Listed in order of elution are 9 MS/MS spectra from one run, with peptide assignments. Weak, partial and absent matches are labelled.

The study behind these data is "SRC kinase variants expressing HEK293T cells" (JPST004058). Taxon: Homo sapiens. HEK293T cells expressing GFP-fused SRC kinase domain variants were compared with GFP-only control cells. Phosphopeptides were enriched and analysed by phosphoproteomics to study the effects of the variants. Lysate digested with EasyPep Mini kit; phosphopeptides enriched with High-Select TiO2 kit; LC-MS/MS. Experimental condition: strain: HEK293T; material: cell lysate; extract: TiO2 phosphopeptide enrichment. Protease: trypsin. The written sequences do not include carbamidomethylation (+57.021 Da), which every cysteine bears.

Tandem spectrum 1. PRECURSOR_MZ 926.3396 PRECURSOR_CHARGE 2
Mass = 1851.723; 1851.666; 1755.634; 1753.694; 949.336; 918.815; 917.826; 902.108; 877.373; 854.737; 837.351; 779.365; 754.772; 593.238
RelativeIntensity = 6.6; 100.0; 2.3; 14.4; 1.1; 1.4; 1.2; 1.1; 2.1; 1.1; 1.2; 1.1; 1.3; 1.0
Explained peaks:
593.238: y(5)
917.826: parent-NH3++
1851.666: parent
Call: S[Phospho]AGESKLDSHS[Phospho]DDDTK, 15%; or S[Phospho]AGESKLDS[Phospho]HSDDDTK, 10%; or SAGES[Phospho]KLDSHS[Phospho]DDDTK, 10%; or SAGES[Phospho]KLDS[Phospho]HSDDDTK, 10%
The doubt is over which residue is modified.

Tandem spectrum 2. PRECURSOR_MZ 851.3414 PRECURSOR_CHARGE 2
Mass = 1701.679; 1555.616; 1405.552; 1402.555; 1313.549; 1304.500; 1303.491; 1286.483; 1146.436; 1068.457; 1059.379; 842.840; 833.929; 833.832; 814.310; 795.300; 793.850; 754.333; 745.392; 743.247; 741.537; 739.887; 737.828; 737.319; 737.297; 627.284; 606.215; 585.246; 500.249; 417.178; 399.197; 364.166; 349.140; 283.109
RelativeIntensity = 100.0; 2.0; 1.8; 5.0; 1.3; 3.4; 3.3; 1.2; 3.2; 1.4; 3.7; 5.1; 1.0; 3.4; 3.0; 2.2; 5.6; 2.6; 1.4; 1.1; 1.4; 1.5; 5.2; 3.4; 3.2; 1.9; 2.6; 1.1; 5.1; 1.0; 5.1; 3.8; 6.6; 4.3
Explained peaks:
606.215: y(4)
814.310: y(6)
1303.491: y(11)
1402.555: y(12)
737.297: y(13)++
399.197: b(4)
500.249: b(5)
283.109: b(3)-NH3
627.284: b(7)-NH3
842.840: parent-NH3++
1701.679: parent
1304.500: y(11) M+1
Call: NNAVTGSEDAHTDY[Phospho]K, 80%; or NNAVTGSEDAHT[Phospho]DYK, 10%
The doubt is over which residue is modified.

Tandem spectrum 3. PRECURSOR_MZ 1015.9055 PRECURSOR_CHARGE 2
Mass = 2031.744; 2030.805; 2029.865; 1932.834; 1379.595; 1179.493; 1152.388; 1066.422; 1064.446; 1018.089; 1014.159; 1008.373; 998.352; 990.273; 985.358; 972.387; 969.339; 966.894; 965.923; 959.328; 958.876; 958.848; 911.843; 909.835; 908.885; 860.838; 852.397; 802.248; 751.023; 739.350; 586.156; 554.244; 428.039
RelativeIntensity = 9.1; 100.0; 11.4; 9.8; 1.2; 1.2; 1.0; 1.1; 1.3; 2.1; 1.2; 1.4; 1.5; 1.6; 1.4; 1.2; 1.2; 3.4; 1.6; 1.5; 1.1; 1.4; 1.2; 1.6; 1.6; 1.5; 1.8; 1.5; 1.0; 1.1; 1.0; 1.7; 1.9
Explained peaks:
554.244: y(4)
985.358: y(8)
1152.388: y(9)
909.835: y(15)++
860.838: y(15)-H3PO4++
1379.595: b(13)-H3PO4
2030.805: parent
Call: VIGKGS[Phospho]EKS[Phospho]DDNSYDEK, 45%; or VIGKGS[Phospho]EKSDDNS[Phospho]YDEK, 30%; or VIGKGSEKS[Phospho]DDNS[Phospho]YDEK, 10%
The doubt is over which residue is modified.

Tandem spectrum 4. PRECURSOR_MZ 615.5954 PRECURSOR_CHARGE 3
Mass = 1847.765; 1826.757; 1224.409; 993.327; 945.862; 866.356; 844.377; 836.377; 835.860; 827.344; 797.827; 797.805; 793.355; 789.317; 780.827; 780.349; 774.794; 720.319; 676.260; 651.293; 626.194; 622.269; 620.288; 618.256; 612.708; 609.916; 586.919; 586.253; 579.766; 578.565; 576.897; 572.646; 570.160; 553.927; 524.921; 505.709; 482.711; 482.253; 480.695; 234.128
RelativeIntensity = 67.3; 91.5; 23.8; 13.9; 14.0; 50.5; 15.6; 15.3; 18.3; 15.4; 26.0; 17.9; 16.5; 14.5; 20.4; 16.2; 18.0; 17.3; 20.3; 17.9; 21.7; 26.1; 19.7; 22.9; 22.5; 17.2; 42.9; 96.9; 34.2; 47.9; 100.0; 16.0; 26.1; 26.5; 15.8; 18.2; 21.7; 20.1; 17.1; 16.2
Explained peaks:
676.260: y(10)++
797.827: y(13)++
866.356: y(14)++
789.317: y(13)-NH3++
609.916: parent-NH3+++
Call: IHSGVKPY[Phospho]ECTECGK, 60%

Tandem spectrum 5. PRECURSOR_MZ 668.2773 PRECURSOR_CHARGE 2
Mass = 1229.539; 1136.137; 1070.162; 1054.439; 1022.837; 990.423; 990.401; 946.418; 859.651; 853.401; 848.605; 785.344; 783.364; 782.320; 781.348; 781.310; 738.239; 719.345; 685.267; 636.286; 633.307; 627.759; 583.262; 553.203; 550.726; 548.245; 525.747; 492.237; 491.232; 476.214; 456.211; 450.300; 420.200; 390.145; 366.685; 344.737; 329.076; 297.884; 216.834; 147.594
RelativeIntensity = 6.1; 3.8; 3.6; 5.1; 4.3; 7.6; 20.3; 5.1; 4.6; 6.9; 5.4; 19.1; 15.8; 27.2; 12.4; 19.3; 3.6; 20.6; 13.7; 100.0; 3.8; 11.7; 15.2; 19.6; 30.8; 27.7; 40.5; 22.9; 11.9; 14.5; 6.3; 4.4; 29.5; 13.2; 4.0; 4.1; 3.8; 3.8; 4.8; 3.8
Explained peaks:
390.145: y(2)
553.203: y(3)
781.310: y(5)
946.418: b(8)
550.726: y(8)-NH3++
420.200: b(4)-CH4SO
719.345: b(7)-CH4SO
Call: AM[Oxidation]QHAEVYY[Phospho]K, 90%

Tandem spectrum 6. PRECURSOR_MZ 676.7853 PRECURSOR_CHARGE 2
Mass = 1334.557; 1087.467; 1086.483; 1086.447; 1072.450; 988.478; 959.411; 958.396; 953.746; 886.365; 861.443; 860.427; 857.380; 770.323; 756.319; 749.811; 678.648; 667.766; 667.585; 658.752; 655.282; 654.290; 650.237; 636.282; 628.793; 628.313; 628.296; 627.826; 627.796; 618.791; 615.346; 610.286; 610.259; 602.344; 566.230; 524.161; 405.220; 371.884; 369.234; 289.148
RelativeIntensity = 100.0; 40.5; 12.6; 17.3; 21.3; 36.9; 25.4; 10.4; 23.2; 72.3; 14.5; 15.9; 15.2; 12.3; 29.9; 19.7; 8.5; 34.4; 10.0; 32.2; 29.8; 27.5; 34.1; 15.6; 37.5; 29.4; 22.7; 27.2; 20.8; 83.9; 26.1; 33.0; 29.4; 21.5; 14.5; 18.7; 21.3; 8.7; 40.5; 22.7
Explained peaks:
770.323: y(6)
958.396: y(8)
1086.447: y(9)
654.290: b(6)
860.427: y(8)-H3PO4
988.478: y(9)-H3PO4
566.230: b(5)-NH3
636.282: b(6)-H2O
886.365: b(8)-H3PO4
627.796: parent-H3PO4++
628.296: parent-H3PO4++ M+1
Call: EHQTSAYS[Phospho]PPR, 98%

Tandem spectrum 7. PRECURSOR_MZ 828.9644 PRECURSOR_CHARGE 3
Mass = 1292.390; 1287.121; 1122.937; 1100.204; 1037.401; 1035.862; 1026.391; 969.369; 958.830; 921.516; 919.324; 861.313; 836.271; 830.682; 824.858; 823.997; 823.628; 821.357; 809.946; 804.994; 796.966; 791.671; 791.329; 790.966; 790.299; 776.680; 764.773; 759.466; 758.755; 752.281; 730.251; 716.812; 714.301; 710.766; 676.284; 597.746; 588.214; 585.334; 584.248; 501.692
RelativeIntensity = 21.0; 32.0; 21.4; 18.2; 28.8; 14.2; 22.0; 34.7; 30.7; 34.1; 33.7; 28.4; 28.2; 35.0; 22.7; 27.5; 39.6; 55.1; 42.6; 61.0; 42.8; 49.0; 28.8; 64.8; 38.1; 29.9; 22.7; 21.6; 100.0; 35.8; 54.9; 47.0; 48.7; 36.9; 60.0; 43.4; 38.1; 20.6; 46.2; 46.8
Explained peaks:
730.251: y(13)++
758.755: y(14)++
969.369: b(9)
1026.391: b(10)
597.746: b(12)++
861.313: b(17)++
Call: DGDHVCSPTGPASSS[Phospho]GEDDDEDR, 30%; or DGDHVCSPTGPASS[Phospho]SGEDDDEDR, 20%; or DGDHVCSPTGPAS[Phospho]SSGEDDDEDR, 10%
The doubt is over which residue is modified.

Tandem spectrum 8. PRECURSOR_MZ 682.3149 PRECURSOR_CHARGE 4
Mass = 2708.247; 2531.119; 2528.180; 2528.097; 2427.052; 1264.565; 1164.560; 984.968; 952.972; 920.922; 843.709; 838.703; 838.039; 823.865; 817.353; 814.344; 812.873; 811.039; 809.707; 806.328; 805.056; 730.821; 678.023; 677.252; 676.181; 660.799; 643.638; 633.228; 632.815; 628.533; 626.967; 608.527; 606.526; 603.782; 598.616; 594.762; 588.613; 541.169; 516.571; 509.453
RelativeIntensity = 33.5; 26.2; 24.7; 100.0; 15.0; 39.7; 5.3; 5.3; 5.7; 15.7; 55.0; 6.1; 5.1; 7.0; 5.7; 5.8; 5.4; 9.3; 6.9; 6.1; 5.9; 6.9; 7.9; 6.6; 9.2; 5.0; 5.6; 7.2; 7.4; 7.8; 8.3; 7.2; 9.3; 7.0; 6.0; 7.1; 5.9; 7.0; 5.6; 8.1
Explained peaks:
920.922: y(14)++
984.968: y(15)++
2427.052: y(18)
2528.097: y(19)
1264.565: y(19)++
814.344: y(12)-NH3++
Call: VVTTNY[Phospho]KPVANHQY[Phospho]NIEYERK, 35%; or VVTTNY[Phospho]KPVANHQYNIEY[Phospho]ERK, 20%
The doubt is over which residue is modified.

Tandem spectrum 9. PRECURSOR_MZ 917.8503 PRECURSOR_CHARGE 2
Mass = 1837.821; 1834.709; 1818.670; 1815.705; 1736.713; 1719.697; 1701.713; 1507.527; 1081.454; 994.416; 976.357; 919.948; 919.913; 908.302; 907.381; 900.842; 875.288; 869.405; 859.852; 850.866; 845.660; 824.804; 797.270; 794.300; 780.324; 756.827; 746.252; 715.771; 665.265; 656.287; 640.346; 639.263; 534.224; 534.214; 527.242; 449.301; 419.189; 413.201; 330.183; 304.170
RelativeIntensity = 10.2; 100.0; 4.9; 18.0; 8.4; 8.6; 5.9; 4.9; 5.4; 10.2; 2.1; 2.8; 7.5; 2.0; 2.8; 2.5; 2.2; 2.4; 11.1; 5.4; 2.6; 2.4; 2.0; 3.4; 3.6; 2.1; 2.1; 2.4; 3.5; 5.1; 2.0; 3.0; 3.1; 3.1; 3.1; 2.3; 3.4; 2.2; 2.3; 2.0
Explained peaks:
419.189: y(3)
534.214: y(4)
665.265: y(5)
794.300: y(6)
907.381: y(7)
994.416: y(8)
1081.454: y(9)
527.242: b(5)-H3PO4
656.287: b(6)-H3PO4
1834.709: parent
Call: QLSES[Phospho]ESSLEMDDER, 60%; or QLS[Phospho]ESESSLEMDDER, 30%
The doubt is over which residue is modified.